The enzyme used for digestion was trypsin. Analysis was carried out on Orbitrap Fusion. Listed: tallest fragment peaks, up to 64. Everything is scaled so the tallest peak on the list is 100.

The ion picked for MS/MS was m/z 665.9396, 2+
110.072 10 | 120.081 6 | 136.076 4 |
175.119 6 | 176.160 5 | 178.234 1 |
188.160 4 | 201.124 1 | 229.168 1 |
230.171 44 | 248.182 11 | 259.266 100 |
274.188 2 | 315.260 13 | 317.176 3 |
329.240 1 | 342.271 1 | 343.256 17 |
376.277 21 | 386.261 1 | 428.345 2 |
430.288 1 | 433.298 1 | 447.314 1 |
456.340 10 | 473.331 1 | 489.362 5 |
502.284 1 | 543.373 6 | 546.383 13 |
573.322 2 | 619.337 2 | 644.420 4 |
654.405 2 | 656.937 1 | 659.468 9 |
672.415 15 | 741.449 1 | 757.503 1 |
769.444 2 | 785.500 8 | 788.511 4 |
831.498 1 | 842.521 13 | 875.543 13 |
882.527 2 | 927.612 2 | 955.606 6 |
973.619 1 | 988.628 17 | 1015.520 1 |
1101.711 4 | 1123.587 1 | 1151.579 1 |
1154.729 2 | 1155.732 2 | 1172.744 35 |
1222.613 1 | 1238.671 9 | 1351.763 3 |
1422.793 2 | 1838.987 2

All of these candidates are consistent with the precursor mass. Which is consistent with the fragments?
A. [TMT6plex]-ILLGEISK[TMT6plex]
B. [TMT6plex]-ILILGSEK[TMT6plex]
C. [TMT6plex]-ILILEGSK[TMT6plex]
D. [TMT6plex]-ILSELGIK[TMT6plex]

D fits best. The counts of b and y ions that match are 6 for A, 6 for B, 6 for C and 14 for D.

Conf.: high
Fragment annotation: {"376.28": "y1+ +K[TMT6plex]", "489.36": "y2+ +I", "546.38": "y3+ +G", "659.47": "y4+ +L", "788.51": "y5+ +E", "875.54": "y6+ +S", "988.63": "y7+ +L", "343.26": "b1+ +[TMT6plex]-I", "456.34": "b2+ +L", "543.37": "b3+ +S", "672.42": "b4+ +E", "785.50": "b5+ +L", "842.52": "b6+ +G", "955.61": "b7+ +I", "654.41": "b4-H2O+", "315.26": "a1+", "428.35": "a2+", "644.42": "a4+", "757.50": "a5+", "927.61": "a7+", "656.94": "p-H2O++", "230.17": "cleaved tag"}